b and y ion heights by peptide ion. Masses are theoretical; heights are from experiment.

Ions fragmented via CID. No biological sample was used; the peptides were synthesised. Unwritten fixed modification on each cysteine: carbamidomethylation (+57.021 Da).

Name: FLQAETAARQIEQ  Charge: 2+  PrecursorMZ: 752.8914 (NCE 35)
744.400 999 y6+
673.363 916 y5+
988.521 874 b9+
1116.580 708 b10+
679.357 416 y12++
916.485 416 y8+
832.420 375 b8+
622.815 333 y11++
815.437 333 y7+
517.262 291 y4+
389.203 208 y3+
589.298 208 b5+
690.346 166 b6+
1045.527 166 y9+
615.336 125 b11++
761.383 125 b7+
460.255 83 b4+
558.786 83 y10++
261.160 42 b2+

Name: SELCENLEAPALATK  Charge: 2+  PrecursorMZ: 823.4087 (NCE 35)
600.372 999 y6+
800.451 829 y8+
671.409 769 y7+
1046.446 450 b9+
715.371 340 y13++
1027.578 290 y10+
913.535 260 y9+
846.366 230 b7+
1156.621 230 y11+
1327.620 230 b12+
975.409 210 b8+
658.829 180 y12++
1398.657 160 b13+
319.198 120 y3+
1316.651 110 y12+
619.239 80 b5+
733.282 80 b6+
490.197 70 b4+
1499.705 70 b14+
432.282 60 y4+
1214.536 60 b11+
248.160 40 y2+
779.893 40 y14++
330.166 20 b3+
503.319 20 y5+
1429.736 10 y13+

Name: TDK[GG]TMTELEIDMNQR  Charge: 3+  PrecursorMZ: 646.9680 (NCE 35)
663.288 999 y5+
638.808 989 b10++
921.398 639 b7+
582.266 629 b9++
776.372 569 y6+
548.261 539 y4+
417.220 430 y3+
696.322 370 b11++
624.798 320 y10++
905.415 300 y7+
517.745 250 b8++
388.690 200 y6++
1163.525 190 b9+
761.842 170 b12++
792.356 170 b6+
818.863 170 b13++
560.267 160 b4+
882.893 150 b14++
1034.482 150 b8+
459.220 130 b3+
691.308 130 b5+
509.753 120 y8++
574.274 120 y9++
461.203 100 b7++
303.178 90 y2+
861.911 80 y13++
453.211 70 y7++
690.318 60 y11++
740.842 60 y12++
217.082 50 b2+
332.148 50 y5++
919.425 50 y14++
1018.499 50 y8+
1147.541 40 y9+
230.114 30 b3++
209.114 20 y3++
274.634 20 y4++
280.637 20 b4++
396.681 20 b6++
1276.609 10 b10+
1391.636 10 b11+